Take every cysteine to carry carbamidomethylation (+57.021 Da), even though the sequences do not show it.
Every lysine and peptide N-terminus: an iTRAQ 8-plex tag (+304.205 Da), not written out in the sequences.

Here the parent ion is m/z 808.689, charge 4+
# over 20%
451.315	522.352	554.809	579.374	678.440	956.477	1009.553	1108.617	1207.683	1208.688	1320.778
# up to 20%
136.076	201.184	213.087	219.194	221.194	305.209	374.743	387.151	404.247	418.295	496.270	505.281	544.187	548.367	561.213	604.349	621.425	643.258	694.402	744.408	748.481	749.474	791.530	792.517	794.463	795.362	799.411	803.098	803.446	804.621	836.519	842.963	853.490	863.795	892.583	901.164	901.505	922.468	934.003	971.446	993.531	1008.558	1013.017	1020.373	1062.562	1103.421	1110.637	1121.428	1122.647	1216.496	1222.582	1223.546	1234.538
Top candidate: LFEISDVVLPDSEN(+0.98)VM(+15.99)TETIVGAK
Chance of being right: 0.60
Also possible: LFEISDVVLPDSENVM(+15.99)TETIVGAK at M+1 [0.30]
Ion assignments (top candidate):
213.087	int(PD)
305.209	cleaved tag
418.295	b1
451.315	y1
522.352	y2
544.187	int(PDSEN(+0.98))
579.374	y3
643.258	int(PDSEN(+0.98)V)
678.440	y4
694.402	b3
791.530	y5
892.583	y6
956.477	y15^2
1009.553	b6
1013.017	y16^2
1062.562	y17^2
1108.617	b7
1122.647	y8
1207.683	b8
1208.688	b8 M+1
1320.778	b9

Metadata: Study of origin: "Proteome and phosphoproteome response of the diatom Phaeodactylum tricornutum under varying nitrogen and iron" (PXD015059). In terms of species, the sample is from Phaeodactylum tricornutum. Recorded for this sample: material: cells. Protein cleavage by trypsin. Measurements were performed with LTQ Orbitrap Velos as the instrument.